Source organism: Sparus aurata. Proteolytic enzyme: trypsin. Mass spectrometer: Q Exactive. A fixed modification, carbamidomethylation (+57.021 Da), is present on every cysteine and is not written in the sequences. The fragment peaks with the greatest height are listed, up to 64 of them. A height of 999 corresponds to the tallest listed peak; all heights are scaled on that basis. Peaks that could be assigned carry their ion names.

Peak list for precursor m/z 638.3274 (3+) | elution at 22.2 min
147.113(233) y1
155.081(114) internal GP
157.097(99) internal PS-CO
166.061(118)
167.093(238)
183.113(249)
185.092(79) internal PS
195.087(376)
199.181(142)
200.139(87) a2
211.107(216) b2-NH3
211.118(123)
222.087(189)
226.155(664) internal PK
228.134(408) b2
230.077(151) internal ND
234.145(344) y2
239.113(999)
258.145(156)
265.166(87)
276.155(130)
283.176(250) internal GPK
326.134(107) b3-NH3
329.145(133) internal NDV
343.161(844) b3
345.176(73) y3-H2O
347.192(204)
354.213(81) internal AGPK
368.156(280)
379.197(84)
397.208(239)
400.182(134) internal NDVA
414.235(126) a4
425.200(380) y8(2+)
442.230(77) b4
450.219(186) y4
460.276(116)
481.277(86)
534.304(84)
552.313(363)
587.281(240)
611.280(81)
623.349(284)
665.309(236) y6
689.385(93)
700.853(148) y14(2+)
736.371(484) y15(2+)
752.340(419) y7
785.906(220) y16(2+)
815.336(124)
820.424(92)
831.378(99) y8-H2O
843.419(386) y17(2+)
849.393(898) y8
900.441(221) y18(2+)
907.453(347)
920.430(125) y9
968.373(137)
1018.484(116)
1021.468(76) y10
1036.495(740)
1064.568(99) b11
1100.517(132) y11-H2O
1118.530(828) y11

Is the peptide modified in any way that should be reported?
None to report.

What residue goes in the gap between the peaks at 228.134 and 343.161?
The residue matching the gap of 115.027 is aspartate (D), residue mass 115.027.

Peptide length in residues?
Peptide length = 19 residues.

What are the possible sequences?
LNDVAGPKPTAPSSQSESK (high)

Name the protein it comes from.
Heparin binding growth factor (HDGF, A0A671VY78), residues 182 to 200.

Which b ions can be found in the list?
b2, b3, b4 and b11.